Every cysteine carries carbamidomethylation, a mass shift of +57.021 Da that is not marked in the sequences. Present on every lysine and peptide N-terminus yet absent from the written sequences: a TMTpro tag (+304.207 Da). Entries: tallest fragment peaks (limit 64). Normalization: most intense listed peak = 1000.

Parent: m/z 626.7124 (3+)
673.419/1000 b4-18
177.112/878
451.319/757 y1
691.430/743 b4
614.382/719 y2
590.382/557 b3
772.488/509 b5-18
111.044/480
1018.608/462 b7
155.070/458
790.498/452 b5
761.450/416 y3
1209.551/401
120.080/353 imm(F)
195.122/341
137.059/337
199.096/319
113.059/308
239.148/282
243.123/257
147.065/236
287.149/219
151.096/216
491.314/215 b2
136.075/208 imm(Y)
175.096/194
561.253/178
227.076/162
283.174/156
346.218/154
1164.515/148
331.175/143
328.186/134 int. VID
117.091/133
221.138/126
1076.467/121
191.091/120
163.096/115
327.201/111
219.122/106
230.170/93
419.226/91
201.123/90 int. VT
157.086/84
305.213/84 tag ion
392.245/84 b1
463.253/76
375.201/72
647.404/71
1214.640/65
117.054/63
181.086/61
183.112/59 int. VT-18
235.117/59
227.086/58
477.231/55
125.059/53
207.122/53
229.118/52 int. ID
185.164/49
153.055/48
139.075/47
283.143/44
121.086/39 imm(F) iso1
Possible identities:
- SVVTVIDVFYK (99%)
Calculated monoisotopic mass: 1877.1159 Da; Precursor mass error: -0.3 ppm; Backbone bonds with an ion: 9 of 10; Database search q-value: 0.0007; Observed mass: 1877.115 Da

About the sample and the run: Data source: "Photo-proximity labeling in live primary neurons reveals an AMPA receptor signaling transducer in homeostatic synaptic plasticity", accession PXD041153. In terms of species, the sample is from Rattus norvegicus. Sample conditions: material: primary neurons. Proteins were digested with trypsin. Instrument for these spectra: Orbitrap Exploris 480. Multiply charged fragments may be listed at their singly charged m/z, since the data were charge-deconvoluted.